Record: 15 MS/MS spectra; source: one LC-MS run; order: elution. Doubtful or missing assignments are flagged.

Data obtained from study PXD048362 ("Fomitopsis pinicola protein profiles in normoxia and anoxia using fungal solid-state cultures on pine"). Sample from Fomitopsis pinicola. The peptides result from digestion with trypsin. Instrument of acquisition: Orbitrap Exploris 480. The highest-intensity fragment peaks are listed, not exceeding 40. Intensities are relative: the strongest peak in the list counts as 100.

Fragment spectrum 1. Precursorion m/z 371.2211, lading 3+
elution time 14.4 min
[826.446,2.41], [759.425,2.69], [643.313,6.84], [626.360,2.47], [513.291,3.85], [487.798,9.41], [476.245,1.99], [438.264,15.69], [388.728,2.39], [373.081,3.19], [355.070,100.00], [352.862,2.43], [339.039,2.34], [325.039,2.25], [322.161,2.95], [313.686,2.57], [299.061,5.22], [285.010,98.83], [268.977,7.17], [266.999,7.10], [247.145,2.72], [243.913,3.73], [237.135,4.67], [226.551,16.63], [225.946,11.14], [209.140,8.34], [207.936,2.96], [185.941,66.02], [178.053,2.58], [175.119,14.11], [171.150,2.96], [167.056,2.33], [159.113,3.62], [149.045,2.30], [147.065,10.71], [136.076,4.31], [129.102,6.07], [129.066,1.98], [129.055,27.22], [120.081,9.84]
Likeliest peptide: HVVFVAQRR (fairly confident, 90%)
Share of listed intensity explained: 15%
Bond coverage: 4 of 8
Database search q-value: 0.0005
Precursor neutral mass: 1110.641 Da
Ions assigned: imm F = 120.081, y1+ = 175.119, a2+ = 209.140, b2+ = 237.135, y6++ = 388.728, y7++ = 438.264, y8++ = 487.798, y4-NH3+ = 513.291, y6-NH3+ = 759.425

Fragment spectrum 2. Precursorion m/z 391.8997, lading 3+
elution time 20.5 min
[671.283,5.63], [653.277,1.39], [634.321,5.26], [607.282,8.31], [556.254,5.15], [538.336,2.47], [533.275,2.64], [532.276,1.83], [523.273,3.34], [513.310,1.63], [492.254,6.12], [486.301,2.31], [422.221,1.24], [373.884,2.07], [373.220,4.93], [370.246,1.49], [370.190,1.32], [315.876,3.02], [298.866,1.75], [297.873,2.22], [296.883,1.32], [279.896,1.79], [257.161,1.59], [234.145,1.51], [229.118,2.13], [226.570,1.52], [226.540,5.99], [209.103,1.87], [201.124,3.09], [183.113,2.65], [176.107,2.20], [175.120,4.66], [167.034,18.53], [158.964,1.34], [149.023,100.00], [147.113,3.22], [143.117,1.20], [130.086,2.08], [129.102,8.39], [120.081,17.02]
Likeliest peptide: AKGIPAITTSSK (fairly confident, 90%)
Share of listed intensity explained: 18%
Bond coverage: 7 of 11
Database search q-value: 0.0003
Protein: NADP-dependent oxidoreductase domain-containing protein (FOMPIDRAFT_1024563, S8DZX5)
Precursor neutral mass: 1172.677 Da
Ions assigned: b3-H2O++ = 120.081, y1-H2O+ = 129.102, y1-NH3+ = 130.086, y1+ = 147.113, b2-NH3+ = 183.113, y2+ = 234.145, b3+ = 257.161, b4+ = 370.246, y4+ = 422.221, y5+ = 523.273, b6+ = 538.336

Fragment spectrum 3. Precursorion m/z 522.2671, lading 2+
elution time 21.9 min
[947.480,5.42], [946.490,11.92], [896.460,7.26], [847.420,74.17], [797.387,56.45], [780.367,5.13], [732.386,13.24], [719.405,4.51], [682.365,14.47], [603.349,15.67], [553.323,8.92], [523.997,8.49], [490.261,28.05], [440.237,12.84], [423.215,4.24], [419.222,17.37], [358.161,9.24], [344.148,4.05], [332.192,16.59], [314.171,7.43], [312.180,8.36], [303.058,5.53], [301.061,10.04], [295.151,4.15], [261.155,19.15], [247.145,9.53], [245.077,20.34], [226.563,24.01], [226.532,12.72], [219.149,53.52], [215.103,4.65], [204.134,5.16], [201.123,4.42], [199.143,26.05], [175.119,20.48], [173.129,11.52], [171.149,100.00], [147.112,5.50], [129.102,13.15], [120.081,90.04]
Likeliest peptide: FVDELQHR (confident, 99%)
Share of listed intensity explained: 40%
Bond coverage: 7 of 7
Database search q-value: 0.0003
Precursor neutral mass: 1042.520 Da
Ions assigned: imm F = 120.081, y1+ = 175.119, a2+ = 219.149, b2+ = 247.145, y2-NH3+ = 295.151, y2+ = 312.180, int. VDE = 344.148, int. DEL = 358.161, y3-NH3+ = 423.215, y3+ = 440.237, y4+ = 553.323, y5+ = 682.365, y6-NH3+ = 780.367, y6+ = 797.387, y7+ = 896.460

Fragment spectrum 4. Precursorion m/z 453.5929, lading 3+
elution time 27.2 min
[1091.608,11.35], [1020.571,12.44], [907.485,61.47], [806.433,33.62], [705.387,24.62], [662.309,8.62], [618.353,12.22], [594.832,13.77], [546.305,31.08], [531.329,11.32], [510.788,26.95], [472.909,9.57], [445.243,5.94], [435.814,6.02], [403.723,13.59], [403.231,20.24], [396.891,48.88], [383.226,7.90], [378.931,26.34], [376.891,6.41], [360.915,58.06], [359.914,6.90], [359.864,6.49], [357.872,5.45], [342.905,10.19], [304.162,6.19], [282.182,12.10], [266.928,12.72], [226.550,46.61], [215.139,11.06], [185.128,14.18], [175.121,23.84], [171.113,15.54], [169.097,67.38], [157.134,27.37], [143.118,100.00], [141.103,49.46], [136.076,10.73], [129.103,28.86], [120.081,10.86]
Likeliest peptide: GIPAITTSSKVER (confident, 99%)
Share of listed intensity explained: 71%
Bond coverage: 11 of 12
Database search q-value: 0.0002
Protein: NADP-dependent oxidoreductase domain-containing protein (FOMPIDRAFT_1024563, S8DZX5)
Precursor neutral mass: 1357.757 Da
Ions assigned: int. PA-CO = 141.103, a2+ = 143.118, int. AI-CO = 157.134, int. PA = 169.097, b2+ = 171.113, y1+ = 175.121, int. AI = 185.128, int. IT = 215.139, int. IPA = 282.182, y2+ = 304.162, y11+++ = 396.891, y3+ = 403.231, y7++ = 403.723, y8-H2O++ = 445.243, y9++ = 510.788, y4+ = 531.329, y10++ = 546.305, y11++ = 594.832, y5+ = 618.353, y6+ = 705.387, y7+ = 806.433, y8+ = 907.485, y9+ = 1020.571, y10+ = 1091.608

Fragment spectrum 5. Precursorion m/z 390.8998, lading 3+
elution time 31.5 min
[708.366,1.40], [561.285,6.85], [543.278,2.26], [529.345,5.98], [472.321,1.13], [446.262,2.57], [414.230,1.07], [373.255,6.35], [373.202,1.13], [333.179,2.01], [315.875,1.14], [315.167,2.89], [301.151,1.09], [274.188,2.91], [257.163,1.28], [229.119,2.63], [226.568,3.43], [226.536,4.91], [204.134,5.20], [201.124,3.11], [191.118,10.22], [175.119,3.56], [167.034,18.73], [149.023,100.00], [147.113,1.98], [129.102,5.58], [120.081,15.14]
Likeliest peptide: GKDLEVGVVVR (fairly confident, 90%)
Share of listed intensity explained: 12%
Bond coverage: 8 of 10
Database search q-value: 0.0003
Precursor neutral mass: 1169.678 Da
Ions assigned: y1+ = 175.119, y2-NH3+ = 257.163, y2+ = 274.188, b3+ = 301.151, y3+ = 373.255, b4+ = 414.230, y4+ = 472.321, y5+ = 529.345, b5+ = 543.278

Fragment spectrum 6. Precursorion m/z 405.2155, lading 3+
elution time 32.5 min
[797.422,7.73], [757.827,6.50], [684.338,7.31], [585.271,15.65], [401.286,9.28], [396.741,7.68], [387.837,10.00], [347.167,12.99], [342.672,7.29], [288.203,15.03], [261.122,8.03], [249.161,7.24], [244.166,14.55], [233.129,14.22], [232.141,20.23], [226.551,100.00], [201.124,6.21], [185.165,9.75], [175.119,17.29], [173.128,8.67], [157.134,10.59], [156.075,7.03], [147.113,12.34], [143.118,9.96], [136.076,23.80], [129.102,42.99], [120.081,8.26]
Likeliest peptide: GVPYIVTHDGR (confident, 99%)
Share of listed intensity explained: 37%
Bond coverage: 6 of 10
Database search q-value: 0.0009
Protein: 40S ribosomal protein S4 (FOMPIDRAFT_1022605, S8EEK6)
Precursor neutral mass: 1212.625 Da
Ions assigned: a2+ = 129.102, imm Y = 136.076, y1+ = 175.119, y2+ = 232.141, y6++ = 342.672, y3+ = 347.167, y5+ = 585.271, y6+ = 684.338, y7+ = 797.422

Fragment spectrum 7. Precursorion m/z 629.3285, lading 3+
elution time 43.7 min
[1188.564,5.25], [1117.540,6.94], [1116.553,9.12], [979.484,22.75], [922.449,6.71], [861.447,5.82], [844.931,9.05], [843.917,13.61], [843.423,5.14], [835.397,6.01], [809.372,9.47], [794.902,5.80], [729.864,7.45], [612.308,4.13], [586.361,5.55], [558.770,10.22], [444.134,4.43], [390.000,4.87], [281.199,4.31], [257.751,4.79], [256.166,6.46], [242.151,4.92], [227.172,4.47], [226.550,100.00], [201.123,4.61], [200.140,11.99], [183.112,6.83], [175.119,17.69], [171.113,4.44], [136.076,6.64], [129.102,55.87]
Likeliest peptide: AKVESIAAHGINC(+57.02)FVNR (fairly confident, 90%)
Share of listed intensity explained: 35%
Bond coverage: 7 of 16
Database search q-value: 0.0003
Protein: CCT-beta (FOMPIDRAFT_1169112, S8EZH2)
Precursor neutral mass: 1884.964 Da
Ions assigned: y1+ = 175.119, b2-NH3+ = 183.112, b2+ = 200.140, int. IAA = 256.166, b3-H2O+ = 281.199, y9++ = 558.770, y13++ = 729.864, y6+ = 809.372, y15-NH3++ = 835.397, y15++ = 843.917, y7+ = 922.449, y8+ = 979.484, y9+ = 1116.553

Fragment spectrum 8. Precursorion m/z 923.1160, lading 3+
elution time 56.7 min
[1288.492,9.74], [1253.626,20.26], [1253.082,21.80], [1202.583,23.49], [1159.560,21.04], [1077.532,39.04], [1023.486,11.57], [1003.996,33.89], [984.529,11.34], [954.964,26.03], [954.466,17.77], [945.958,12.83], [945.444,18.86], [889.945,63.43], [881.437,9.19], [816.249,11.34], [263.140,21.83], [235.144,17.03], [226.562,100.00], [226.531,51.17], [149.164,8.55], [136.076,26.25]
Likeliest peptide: VYTSYFVEPSNQRPDQTPIAPSDR (fairly confident, 90%)
Share of listed intensity explained: 50%
Bond coverage: 6 of 23
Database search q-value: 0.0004
Protein: Importin N-terminal domain-containing protein (FOMPIDRAFT_1139559, S8FW71)
Precursor neutral mass: 2766.326 Da
Ions assigned: imm Y = 136.076, a2+ = 235.144, b2+ = 263.140, y16-NH3++ = 881.437, y16++ = 889.945, y17-NH3++ = 945.958, y17++ = 954.466, y17++ iso1 = 954.964, y18++ = 1003.996, y19++ = 1077.532, y21++ = 1202.583

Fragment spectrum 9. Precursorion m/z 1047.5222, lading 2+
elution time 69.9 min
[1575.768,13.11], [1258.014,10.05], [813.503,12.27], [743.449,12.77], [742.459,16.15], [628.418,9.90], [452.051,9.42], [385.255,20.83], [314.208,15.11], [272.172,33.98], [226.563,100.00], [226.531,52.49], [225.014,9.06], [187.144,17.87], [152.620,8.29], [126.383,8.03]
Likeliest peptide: TIVAAGGM(+15.99)ESM(+15.99)SNAPFLLPR (fairly confident, 90%)
Share of listed intensity explained: 33%
Bond coverage: 5 of 19
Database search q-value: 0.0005
Protein: acetyl-CoA C-acetyltransferase (FOMPIDRAFT_1025840, S8DPX5)
Precursor neutral mass: 2093.030 Da
Ions assigned: a2+ = 187.144, y2+ = 272.172, b3+ = 314.208, y3+ = 385.255, y6+ = 742.459, y7+ = 813.503

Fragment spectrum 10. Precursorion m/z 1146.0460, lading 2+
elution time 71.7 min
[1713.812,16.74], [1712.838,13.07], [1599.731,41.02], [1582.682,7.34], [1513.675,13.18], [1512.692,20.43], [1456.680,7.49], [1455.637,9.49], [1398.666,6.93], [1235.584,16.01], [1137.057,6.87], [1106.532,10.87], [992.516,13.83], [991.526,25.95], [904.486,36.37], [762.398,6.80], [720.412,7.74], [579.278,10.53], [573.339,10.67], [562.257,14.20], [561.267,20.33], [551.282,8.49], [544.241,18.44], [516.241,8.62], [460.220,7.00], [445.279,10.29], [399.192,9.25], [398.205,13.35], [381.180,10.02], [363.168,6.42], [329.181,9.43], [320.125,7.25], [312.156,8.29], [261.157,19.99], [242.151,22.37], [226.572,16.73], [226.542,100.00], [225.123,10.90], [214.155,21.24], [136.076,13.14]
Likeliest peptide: QLSSYISGGYEDSPSFQALNK (confident, 99%)
Share of listed intensity explained: 64%
Bond coverage: 14 of 20
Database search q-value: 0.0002
Protein: Glucose-6-phosphate 1-dehydrogenase (FOMPIDRAFT_1025831, S8F9M8)
Precursor neutral mass: 2290.077 Da
Ions assigned: imm Y = 136.076, a2+ = 214.155, b2-NH3+ = 225.123, b2+ = 242.151, y2+ = 261.157, b3-NH3+ = 312.156, b3+ = 329.181, int. SFQ = 363.168, b4-H2O+ = 398.205, b4-NH3+ = 399.192, y4+ = 445.279, int. PSFQ = 460.220, a5+ = 551.282, b5-H2O+ = 561.267, b5-NH3+ = 562.257, y5+ = 573.339, b5+ = 579.278, y6+ = 720.412, y8+ = 904.486, y9+ = 991.526, y10+ = 1106.532, precursor-H2O++ = 1137.057, y11+ = 1235.584, y12+ = 1398.666, y14+ = 1512.692, y15-NH3+ = 1582.682, y15+ = 1599.731, y16+ = 1712.838

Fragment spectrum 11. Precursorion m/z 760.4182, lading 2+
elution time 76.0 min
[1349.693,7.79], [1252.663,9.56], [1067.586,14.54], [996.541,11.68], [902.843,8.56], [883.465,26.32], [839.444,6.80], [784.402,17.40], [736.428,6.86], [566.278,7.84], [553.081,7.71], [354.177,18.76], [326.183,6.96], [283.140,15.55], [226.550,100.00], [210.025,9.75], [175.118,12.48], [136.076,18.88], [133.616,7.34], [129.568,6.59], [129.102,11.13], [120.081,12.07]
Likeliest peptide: VAPGQAIVFAVYER (fairly confident, 90%)
Share of listed intensity explained: 48%
Bond coverage: 6 of 13
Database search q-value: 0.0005
Precursor neutral mass: 1518.822 Da
Ions assigned: imm F = 120.081, imm Y = 136.076, y1+ = 175.118, int. PGQ = 283.140, int. APGQ = 354.177, b8+ = 736.428, y6+ = 784.402, y7+ = 883.465, y8+ = 996.541, y9+ = 1067.586, y11+ = 1252.663

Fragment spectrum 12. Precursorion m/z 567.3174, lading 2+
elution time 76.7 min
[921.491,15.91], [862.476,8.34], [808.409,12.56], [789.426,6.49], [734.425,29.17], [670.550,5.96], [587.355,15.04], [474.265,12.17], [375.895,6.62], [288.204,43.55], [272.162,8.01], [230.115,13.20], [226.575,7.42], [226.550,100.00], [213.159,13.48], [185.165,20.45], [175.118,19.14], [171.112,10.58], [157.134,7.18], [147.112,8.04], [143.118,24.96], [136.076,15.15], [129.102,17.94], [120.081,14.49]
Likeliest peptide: GLTQFIADIR (confident, 99%)
Share of listed intensity explained: 46%
Bond coverage: 7 of 9
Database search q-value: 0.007
Precursor neutral mass: 1132.620 Da
Ions assigned: imm F = 120.081, a2+ = 143.118, b2+ = 171.112, y1+ = 175.118, int. TQ = 230.115, b3+ = 272.162, y2+ = 288.204, y4+ = 474.265, y5+ = 587.355, y6+ = 734.425, y7+ = 862.476

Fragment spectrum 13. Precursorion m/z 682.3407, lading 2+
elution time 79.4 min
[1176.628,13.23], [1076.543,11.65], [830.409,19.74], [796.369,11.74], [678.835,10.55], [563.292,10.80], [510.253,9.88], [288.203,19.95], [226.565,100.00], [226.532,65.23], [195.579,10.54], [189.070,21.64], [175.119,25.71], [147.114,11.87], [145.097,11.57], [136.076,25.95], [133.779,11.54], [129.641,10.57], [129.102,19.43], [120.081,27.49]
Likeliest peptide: GMVFVTYYDLR (confident, 99%)
Share of listed intensity explained: 34%
Bond coverage: 5 of 10
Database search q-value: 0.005
Precursor neutral mass: 1362.667 Da
Ions assigned: imm F = 120.081, imm Y = 136.076, y1+ = 175.119, b2+ = 189.070, y2+ = 288.203, y6+ = 830.409, y8+ = 1076.543

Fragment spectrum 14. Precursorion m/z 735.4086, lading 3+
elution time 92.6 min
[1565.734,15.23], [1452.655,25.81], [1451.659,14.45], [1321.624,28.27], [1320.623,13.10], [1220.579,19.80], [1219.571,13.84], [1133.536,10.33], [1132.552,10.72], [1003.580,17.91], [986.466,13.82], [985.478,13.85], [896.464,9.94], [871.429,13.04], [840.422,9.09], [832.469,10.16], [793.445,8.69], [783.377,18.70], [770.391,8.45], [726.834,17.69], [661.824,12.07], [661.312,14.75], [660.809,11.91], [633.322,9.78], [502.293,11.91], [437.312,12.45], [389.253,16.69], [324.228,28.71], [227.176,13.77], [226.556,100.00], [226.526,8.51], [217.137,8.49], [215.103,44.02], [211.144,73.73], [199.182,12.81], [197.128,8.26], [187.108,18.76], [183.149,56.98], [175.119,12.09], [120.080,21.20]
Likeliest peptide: KPFAQLFPNASPLAVDFLTK (tentative, 60%) or something unlisted (tentative, 40%)
Precursor neutral mass: 2203.204 Da
Ions assigned: imm F = 120.080, y9++ = 502.293, y7+ = 793.445, b7+ = 832.469, y9+ = 1003.580
Likely co-fragmented peptide: VDVPLILMTSFNTHEDTLR (3+, m/z 734.38): y1+ = 175.119, b2+ = 215.103, y3+ = 389.253, y5+ = 633.322, y7+ = 871.429, y10+ = 1219.571, y11+ = 1320.623, y12+ = 1451.659

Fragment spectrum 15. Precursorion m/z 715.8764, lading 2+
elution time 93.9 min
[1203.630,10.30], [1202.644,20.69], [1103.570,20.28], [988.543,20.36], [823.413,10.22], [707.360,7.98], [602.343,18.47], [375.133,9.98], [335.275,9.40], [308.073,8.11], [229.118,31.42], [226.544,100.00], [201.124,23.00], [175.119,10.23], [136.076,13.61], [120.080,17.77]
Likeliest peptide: VEVDC(+57.02)LLWAIGR (fairly confident, 90%)
Share of listed intensity explained: 49%
Bond coverage: 5 of 11
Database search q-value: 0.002
Precursor neutral mass: 1429.738 Da
Ions assigned: y1+ = 175.119, a2+ = 201.124, b2+ = 229.118, int. VDC(+57.02) = 375.133, y5+ = 602.343, precursor-NH3++ = 707.360, y8+ = 988.543, y9+ = 1103.570, y10+ = 1202.644